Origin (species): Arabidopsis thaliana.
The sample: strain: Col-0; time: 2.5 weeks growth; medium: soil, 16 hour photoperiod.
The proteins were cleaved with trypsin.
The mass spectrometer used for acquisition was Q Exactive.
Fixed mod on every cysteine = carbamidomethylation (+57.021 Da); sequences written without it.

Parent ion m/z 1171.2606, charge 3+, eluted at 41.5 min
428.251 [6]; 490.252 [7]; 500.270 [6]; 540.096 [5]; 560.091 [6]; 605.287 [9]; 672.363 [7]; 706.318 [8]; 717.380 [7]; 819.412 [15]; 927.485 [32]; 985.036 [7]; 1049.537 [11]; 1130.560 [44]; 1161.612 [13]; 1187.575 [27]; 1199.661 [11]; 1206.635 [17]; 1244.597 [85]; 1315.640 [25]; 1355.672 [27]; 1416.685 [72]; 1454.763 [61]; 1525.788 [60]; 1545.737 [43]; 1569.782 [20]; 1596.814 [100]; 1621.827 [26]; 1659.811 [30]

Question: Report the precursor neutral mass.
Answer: Computed: 3510.760 Da. Method: (m/z − 1.00728) × 3.

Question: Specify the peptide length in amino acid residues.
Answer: Length: 34 residues.

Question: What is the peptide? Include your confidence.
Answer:
1. GLVASVDDLERAEVAAKELETAGGPVDLTDDLDK | 99%

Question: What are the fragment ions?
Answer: 1596.81 (b16), 1244.60 (y12), 1416.69 (y14), 1454.76 (b14), 1525.79 (b15), 1130.56 (y10), 1545.74 (y15), 927.49 (b18^2+), 1355.67 (b13), 1187.58 (y11), 1621.83 (y31^2+), 1315.64 (y13), 819.41 (y7), 605.29 (y5), 706.32 (y6), 490.25 (y4), 500.27 (internal KELE), 428.25 (b5)